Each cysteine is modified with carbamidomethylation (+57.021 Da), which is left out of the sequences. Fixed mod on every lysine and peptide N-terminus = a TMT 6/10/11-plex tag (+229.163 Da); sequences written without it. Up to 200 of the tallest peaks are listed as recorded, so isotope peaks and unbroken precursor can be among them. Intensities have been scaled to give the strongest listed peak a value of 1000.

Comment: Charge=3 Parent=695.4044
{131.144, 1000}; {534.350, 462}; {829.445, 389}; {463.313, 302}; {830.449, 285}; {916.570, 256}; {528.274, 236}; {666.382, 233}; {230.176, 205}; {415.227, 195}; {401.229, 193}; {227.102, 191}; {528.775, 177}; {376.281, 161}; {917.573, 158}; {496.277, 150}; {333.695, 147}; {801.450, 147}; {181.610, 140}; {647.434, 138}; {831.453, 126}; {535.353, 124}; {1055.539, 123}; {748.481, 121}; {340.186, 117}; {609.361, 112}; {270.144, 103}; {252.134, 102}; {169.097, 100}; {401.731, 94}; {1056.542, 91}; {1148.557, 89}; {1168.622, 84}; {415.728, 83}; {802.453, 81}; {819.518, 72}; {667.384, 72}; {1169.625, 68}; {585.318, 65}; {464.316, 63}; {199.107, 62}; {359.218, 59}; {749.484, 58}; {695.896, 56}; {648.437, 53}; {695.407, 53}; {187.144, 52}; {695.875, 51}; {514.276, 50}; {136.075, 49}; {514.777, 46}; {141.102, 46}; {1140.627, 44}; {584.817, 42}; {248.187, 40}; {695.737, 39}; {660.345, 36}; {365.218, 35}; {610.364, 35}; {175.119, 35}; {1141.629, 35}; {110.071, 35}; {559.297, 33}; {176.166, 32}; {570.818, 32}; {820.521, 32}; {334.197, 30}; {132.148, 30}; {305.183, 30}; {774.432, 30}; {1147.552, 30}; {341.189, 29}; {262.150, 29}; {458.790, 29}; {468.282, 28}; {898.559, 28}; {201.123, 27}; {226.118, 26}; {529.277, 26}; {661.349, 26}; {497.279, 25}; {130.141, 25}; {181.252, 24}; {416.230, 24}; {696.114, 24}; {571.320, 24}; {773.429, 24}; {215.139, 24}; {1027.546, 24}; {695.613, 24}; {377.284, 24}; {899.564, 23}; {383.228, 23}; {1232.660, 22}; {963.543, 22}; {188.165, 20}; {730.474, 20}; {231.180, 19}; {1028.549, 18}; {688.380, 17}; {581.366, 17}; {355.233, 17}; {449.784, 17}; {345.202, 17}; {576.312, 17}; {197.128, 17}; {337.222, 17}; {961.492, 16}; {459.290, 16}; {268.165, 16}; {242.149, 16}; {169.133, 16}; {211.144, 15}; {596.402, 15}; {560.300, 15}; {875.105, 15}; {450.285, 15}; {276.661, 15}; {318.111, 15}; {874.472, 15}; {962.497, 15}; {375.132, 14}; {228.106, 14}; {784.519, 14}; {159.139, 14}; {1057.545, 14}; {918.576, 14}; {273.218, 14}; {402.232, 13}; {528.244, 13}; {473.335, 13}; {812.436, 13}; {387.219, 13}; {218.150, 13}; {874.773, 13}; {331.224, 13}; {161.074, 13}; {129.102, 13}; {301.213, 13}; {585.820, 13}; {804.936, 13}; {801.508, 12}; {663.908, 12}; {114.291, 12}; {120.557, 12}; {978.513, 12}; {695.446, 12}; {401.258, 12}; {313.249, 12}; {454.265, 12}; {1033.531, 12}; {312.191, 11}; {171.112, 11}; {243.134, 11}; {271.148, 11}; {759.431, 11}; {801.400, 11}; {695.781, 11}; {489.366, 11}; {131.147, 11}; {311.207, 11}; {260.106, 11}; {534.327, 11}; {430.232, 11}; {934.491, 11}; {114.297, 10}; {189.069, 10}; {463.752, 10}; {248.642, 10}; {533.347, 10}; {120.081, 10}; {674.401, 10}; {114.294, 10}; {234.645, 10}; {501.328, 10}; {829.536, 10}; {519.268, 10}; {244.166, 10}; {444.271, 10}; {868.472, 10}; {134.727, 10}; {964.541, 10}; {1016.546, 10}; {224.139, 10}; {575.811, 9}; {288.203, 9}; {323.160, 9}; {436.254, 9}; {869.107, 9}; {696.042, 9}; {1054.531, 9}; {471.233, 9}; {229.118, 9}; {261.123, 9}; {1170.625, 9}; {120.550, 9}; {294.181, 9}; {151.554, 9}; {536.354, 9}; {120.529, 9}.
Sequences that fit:
#1 EHLGYPELPATIASK, 99%
Mods: only the fixed ones
Formula: C90[13C]8H156N20[15N]2O27
Calculated monoisotopic mass: 2083.1719 Da
Precursor mass error: +9.3 ppm
Intensity explained: 75%
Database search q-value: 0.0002
Protein: Glutamate 5-kinase (proB, P0A7B7)
Protein positions: 58-72
Organism: Escherichia coli
Precursor neutral mass: 2083.191 Da
Residues the ladder does not order: none
Annotation: immonium H = 110.071, tag reporter = 130.141, tag reporter = 131.144, tag reporter = 131.147, tag reporter isotope = 132.148, immonium Y = 136.075, internal-PA-CO = 141.102, internal-PA = 169.097, internal-LG = 171.112, internal-TI-CO = 187.144, internal-TI-H2O = 197.128, internal-PE-CO = 199.107, internal-LP = 211.144, internal-TI = 215.139, internal-PE = 227.102, internal-PE isotope = 228.106, internal-EL = 243.134, b2^2+ = 248.642, internal-PAT-H2O = 252.134, internal-YP = 261.123, internal-PAT = 270.144, internal-PAT isotope = 271.148, b3^2+ = 305.183, a1 = 331.224, b4^2+ = 333.695, b4^2+ isotope = 334.197, internal-PEL = 340.186, internal-PEL isotope = 341.189, b1 = 359.218, y1 = 376.281, y1 isotope = 377.284, internal-LPAT = 383.228, y6-H2O^2+ = 401.258, b5^2+ = 415.227, b5^2+ isotope = 415.728, b5^2+ 2nd isotope = 416.230, y7-H2O^2+ = 449.784, y7-H2O^2+ isotope = 450.285, internal-PATIA = 454.265, y7^2+ = 458.790, y7^2+ isotope = 459.290, y2 = 463.313, b6^2+ = 463.752, y2 isotope = 464.316, a2 = 468.282, b2 = 496.277, b2 isotope = 497.279, b7-H2O^2+ = 519.268, b7^2+ = 528.274, b7^2+ isotope = 528.775, b7^2+ 2nd isotope = 529.277, y3 = 534.350, y3 isotope = 535.353, y3 2nd isotope = 536.354, b8-H2O^2+ = 575.811, a3 = 581.366, b8^2+ = 584.817, b3 = 609.361, b3 isotope = 610.364, y4 = 647.434, y4 isotope = 648.437, b4 = 666.382, b4 isotope = 667.384, p^3+ = 695.407, p^3+ isotope = 695.737, y5-H2O = 730.474, y5 = 748.481, y5 isotope = 749.484, a5 = 801.450, y6-H2O = 801.508, a5 isotope = 802.453, y6 = 819.518, y6 isotope = 820.521, b5 = 829.445, b5 isotope = 830.449, b5 2nd isotope = 831.453, y7-H2O = 898.559, y7-H2O isotope = 899.564, y7 = 916.570, y7 isotope = 917.573, y7 2nd isotope = 918.576, a7 = 1027.546, a7 isotope = 1028.549, b7 = 1055.539, b7 isotope = 1056.542, b7 2nd isotope = 1057.545, a8 = 1140.627, a8 isotope = 1141.629, b8 = 1168.622, b8 isotope = 1169.625, b8 2nd isotope = 1170.625

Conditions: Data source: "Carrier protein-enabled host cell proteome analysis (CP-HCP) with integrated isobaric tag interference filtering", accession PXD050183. Biological source: Escherichia coli. Digestion of the proteins employed trypsin. Mass spectrometer: Orbitrap Fusion. Fragmentation method: HCD.